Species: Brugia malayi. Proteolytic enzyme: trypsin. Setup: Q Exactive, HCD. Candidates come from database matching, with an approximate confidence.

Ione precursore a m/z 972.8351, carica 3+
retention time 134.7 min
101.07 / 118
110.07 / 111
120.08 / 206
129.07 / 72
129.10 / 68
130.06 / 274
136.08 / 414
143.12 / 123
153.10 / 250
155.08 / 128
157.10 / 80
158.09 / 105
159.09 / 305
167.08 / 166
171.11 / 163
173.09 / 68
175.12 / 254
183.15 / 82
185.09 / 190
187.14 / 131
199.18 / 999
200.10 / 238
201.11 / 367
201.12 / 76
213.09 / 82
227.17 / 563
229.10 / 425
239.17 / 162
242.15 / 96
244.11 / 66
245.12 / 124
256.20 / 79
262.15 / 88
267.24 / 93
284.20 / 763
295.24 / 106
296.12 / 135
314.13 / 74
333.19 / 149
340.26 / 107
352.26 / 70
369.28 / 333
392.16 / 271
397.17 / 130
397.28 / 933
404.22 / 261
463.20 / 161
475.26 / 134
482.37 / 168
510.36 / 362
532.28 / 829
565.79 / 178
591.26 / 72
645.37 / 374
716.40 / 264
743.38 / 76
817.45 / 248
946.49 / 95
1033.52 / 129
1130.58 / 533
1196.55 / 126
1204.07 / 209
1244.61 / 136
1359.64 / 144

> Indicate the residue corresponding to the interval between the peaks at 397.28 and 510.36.
The spacing of 113.08 matches leucine or isoleucine (L/I), whose residue mass is 113.08.

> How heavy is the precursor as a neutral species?
Taking the proton mass 1.00728 off the m/z and then multiplying by 3 gives 2915.483 Da.

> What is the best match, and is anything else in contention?
IIIGIPMYAQGWTLDNPSETAIGAAASR
Confidence: 0.99
Alternatives: none close

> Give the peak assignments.
101.07	imm(Q)
129.07	internal GA
136.08	imm(Y)
143.12	internal IG-CO
155.08	internal TA-H2O
157.10	internal PS-CO
158.09	y1-NH3
159.09	imm(W)
167.08	internal PS-H2O
171.11	internal IG
173.09	internal TA
175.12	y1
185.09	internal PS
199.18	a2
200.10	internal AQ
201.11	internal PM-CO
227.17	b2
229.10	internal PM
242.15	internal AIG
244.11	internal GW
245.12	y2-NH3
262.15	y2
284.20	internal IIG
296.12	internal PSE-H2O
314.13	internal PSE
333.19	y3
340.26	b3
369.28	a4
392.16	internal PMY
397.28	b4
404.22	y4
463.20	internal PMYA
475.26	y5
482.37	a5
510.36	b5
532.28	y6
565.79	y12++
591.26	internal PMYAQ
645.37	y7
716.40	y8
817.45	y9
946.49	y10
1033.52	y11
1130.58	y12
1204.07	y23++
1244.61	y13
1359.64	y14

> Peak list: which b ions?
b2, b3, b4 and b5.

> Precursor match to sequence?
Error -0.6 ppm vs. calculated m/z 972.8357.

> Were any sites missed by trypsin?
Zero.